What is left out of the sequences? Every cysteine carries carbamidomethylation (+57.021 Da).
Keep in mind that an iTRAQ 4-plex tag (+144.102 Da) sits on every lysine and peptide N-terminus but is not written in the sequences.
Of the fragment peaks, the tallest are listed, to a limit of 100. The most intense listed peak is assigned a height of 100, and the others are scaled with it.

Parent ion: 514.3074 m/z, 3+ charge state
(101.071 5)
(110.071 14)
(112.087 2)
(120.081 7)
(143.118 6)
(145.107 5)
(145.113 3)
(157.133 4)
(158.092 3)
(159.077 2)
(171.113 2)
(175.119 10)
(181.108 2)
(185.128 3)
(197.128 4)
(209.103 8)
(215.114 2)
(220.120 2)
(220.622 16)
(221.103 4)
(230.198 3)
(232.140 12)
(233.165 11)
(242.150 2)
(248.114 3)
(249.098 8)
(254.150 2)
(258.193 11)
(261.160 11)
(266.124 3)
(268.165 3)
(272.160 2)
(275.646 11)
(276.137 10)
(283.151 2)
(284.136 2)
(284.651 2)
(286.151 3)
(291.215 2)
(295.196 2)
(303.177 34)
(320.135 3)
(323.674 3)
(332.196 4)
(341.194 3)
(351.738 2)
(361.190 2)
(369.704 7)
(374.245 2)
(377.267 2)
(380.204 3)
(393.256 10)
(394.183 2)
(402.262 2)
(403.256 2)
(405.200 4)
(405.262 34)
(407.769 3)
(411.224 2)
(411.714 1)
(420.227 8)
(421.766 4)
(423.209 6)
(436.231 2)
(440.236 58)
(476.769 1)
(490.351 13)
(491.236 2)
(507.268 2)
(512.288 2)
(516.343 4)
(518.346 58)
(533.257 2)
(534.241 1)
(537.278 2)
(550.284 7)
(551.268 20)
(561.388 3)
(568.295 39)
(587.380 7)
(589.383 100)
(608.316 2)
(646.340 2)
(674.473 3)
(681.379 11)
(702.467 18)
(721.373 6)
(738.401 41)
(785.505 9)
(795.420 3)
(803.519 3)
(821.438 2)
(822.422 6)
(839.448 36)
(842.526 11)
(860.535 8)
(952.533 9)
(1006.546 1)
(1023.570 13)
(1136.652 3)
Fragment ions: {"101.071": "imm. Q", "110.071": "imm. H", "112.087": "imm. R-NH3", "120.081": "imm. F", "143.118": "internal-GL-CO", "157.133": "internal-IA-CO", "158.092": "y(1)-NH3", "159.077": "internal-TG", "171.113": "internal-GL", "175.119": "y(1)", "181.108": "internal-HA-CO", "185.128": "internal-IA", "209.103": "internal-HA", "215.114": "y(2)-NH3", "220.622": "y(4)++", "230.198": "a(1)", "232.140": "y(2)", "233.165": "internal-FI-CO", "242.150": "internal-LQ", "254.150": "internal-LTG-H2O", "258.193": "b(1)", "261.160": "internal-FI", "266.124": "internal-QH", "272.160": "internal-LTG", "276.137": "y(5)-NH3++", "284.651": "y(5)++", "286.151": "y(3)-NH3", "303.177": "y(3)", "332.196": "internal-FIA", "341.194": "y(6)++", "361.190": "y(7)-NH3++", "369.704": "y(7)++", "377.267": "a(2)", "394.183": "internal-QHAG", "405.262": "b(2)", "411.224": "y(8)-H2O++", "411.714": "y(8)-NH3++", "420.227": "y(8)++", "423.209": "y(4)-NH3", "436.231": "internal-GLQH", "440.236": "y(4)", "476.769": "y(9)++", "490.351": "a(3)", "512.288": "y(10)++", "518.346": "b(3)", "551.268": "y(5)-NH3", "561.388": "a(4)", "568.295": "y(5)", "589.383": "b(4)", "674.473": "a(5)", "681.379": "y(6)", "702.467": "b(5)", "721.373": "y(7)-NH3", "738.401": "y(7)", "785.505": "b(6)-H2O", "803.519": "b(6)", "821.438": "y(8)-H2O", "822.422": "y(8)-NH3", "839.448": "y(8)", "842.526": "b(7)-H2O", "860.535": "b(7)", "952.533": "y(9)", "1006.546": "y(10)-NH3", "1023.570": "y(10)", "1136.652": "y(11)"}
What it could be: {"LFIALTGLQHAGR": "99%"}
Modifications: only the fixed ones | Formula: C68[13C]3H117N20[15N]O17 | Mass error: -0.2 ppm | Backbone bonds with an ion: 12 of 12 | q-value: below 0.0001 | Protein: Complex I assembly factor ACAD9, mitochondrial (Acad9, Q8JZN5) | Residues the ladder does not order: none

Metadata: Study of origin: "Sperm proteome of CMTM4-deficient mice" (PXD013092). The material is from Mus musculus. The sample: material: sperm; itraq mix: Cmtm4 knockout and wild type. Proteins were proteolysed with trypsin. The instrument was Q Exactive.